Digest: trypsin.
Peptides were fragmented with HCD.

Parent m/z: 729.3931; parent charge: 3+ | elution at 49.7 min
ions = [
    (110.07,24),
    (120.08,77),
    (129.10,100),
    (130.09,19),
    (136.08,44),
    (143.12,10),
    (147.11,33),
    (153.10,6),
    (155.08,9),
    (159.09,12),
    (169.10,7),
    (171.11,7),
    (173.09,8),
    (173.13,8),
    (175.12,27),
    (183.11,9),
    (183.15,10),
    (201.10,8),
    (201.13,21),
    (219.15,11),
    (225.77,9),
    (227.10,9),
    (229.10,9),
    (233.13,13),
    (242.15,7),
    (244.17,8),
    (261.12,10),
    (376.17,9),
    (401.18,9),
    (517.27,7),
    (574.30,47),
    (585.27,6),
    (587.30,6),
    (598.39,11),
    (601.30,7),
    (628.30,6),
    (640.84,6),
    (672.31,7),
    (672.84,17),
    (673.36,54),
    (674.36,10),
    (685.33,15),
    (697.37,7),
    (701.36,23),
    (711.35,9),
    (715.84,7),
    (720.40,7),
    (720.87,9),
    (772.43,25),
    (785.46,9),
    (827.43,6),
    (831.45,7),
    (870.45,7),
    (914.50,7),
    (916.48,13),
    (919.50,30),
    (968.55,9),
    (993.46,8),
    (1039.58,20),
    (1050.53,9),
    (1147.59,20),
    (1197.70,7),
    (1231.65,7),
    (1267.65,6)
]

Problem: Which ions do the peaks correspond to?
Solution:
immonium F	120.08
y_6	673.36
y_5	574.30
y_8	919.50
y_1	175.12
y_7	772.43
b_11	1039.58
y_10	1147.59
b_6	598.39
y_3-NH3	401.18
int(PMF)	376.17
b_10	968.55
y_9	1050.53
y_4	517.27

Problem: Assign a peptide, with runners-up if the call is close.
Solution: KVVISAPSADAPMFVVGVNER
Estimated probability: 99%
Not ruled out: none close

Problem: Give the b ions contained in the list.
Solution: b6, b10 and b11.

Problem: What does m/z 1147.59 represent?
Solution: The m/z 1147.59 peak is y_10, meaning the last 10 residues (PMFVVGVNER), charge 1+.

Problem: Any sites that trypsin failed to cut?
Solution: The sequence shows 1: after K1.